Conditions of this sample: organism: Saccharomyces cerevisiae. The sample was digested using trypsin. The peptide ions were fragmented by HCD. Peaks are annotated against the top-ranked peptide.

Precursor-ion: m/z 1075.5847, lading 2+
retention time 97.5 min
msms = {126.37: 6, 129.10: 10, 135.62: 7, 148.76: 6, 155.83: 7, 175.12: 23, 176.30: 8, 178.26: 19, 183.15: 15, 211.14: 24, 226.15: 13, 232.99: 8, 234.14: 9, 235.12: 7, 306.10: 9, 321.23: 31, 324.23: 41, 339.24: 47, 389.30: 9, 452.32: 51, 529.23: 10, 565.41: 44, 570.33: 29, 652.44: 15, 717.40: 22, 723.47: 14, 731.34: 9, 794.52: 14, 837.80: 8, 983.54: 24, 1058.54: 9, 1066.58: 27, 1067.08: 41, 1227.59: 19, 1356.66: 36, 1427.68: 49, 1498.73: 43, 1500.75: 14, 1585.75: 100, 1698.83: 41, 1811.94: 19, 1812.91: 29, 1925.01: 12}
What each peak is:
y1+ 175.12
y5+ 570.33
y6+ 717.40
y8+ 983.54
y10+ 1227.59
y11+ 1356.66
y12+ 1427.68
y13+ 1498.73
y14+ 1585.75
y15+ 1698.83
y16+ 1811.94
y17+ 1925.01
b2+ 226.15
b3+ 339.24
b4+ 452.32
b5+ 565.41
b6+ 652.44
b7+ 723.47
b8+ 794.52
b3-H2O+ 321.23
p-H2O++ 1066.58
p-NH3++ 1067.08
internal PI-CO 183.15
internal PI 211.14
internal PIL 324.23
Peptide candidates:
  KPILISAAEEDH[Oxidation]IFPANLR (0.75)
Observed mass: 2149.155 Da